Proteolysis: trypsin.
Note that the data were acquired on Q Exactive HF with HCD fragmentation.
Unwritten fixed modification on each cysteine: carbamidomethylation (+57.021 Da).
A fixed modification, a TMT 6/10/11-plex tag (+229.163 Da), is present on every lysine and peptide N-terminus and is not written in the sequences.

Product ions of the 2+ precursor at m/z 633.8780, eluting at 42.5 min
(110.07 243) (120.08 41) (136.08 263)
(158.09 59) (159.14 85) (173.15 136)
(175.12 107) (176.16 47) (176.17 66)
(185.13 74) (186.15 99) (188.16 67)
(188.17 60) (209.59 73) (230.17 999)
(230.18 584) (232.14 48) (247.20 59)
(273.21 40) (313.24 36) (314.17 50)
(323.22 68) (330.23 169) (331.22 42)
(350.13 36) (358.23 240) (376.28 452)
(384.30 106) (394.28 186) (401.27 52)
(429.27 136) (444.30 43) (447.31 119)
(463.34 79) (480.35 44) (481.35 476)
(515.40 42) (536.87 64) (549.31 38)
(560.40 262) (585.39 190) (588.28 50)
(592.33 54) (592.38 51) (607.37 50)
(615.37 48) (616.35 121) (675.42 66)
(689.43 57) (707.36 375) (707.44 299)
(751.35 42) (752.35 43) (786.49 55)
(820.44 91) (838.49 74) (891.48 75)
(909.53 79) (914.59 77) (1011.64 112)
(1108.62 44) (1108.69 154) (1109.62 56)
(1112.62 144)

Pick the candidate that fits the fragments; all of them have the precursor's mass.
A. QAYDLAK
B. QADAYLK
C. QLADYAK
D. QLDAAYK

Selected: A, QAYDLAK.

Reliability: 99%
Matched peaks:
- 376.28: y1
- 447.31: y2
- 560.40: y3
- 675.42: y4
- 838.49: y5
- 909.53: y6
- 358.23: b1
- 429.27: b2
- 592.33: b3
- 707.36: b4
- 820.44: b5
- 891.48: b6
- 330.23: a1
- 401.27: a2
- 350.13: int. AYD
- 136.08: immonium Y
- 230.17: whole tag